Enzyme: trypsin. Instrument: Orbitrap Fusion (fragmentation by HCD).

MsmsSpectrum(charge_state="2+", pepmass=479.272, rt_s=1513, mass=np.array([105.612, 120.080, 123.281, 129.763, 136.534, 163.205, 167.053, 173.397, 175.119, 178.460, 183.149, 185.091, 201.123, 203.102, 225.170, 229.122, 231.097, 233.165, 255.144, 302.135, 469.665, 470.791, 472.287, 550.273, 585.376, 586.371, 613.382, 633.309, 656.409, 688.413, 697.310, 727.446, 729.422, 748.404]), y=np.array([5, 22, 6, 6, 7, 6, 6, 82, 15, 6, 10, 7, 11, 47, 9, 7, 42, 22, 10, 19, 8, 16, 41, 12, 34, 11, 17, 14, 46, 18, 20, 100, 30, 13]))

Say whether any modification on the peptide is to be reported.
None.

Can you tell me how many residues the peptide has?
9 residues.

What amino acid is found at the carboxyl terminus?
Arginine, i.e. R.

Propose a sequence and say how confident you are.
TEAALSIPR, probability 0.99

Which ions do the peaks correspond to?
- y1, 175.12
- int. LS, 201.12
- a2, 203.10
- b2, 231.10
- y2-NH3, 255.14
- b3, 302.14
- y4, 472.29
- y5, 585.38
- y6, 656.41
- y7, 727.45

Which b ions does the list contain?
b2 and b3.

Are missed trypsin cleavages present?
Count: 0.

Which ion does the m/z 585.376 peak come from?
m/z 585.376 is y5: the last 5 residues (LSIPR), charge 1+.